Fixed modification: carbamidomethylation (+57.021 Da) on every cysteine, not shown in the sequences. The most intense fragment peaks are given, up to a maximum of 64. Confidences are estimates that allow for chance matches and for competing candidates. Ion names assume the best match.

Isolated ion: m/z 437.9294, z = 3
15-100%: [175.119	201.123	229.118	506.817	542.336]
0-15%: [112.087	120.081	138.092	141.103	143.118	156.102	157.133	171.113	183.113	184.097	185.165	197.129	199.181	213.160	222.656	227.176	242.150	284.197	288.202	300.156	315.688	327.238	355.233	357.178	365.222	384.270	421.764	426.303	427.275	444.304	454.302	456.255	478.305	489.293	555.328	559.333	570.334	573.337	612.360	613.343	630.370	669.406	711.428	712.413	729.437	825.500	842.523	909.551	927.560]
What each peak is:
112.087	R-NH3 immonium
143.118	int GL-CO
171.113	int GL
175.119	y1
185.165	int LV-CO
199.181	int LL-CO
201.123	a2
213.160	int LV
222.656	y3^2+
227.176	int LL
229.118	b2
242.150	int LAG
284.197	int GLL
300.156	b3
315.688	y5^2+
355.233	int LAGL
357.178	b4
365.222	y6^2+
421.764	y7^2+
427.275	y3-NH3
444.304	y3
456.255	int ADLR
478.305	y8^2+
506.817	y9^2+
542.336	y10^2+
559.333	y4
612.360	y5-H2O
613.343	y5-NH3
630.370	y5
711.428	y6-H2O
712.413	y6-NH3
729.437	y6
825.500	y7-NH3
842.523	y7
Shortlist: {"DLAGLLVADLRR": "99%"}
Elemental formula: C57H102N18O17; Monoisotopic mass: 1310.7670 Da; Error: -0.5 ppm; Cleavages seen: 9 of 11; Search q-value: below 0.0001; Taxon: Frankia alni

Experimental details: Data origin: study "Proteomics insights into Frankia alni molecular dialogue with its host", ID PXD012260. organism=Frankia alni ACN14a. Conditions of this sample: strain: ACN14a. Protein cleavage by trypsin. The instrument in this experiment was Q Exactive.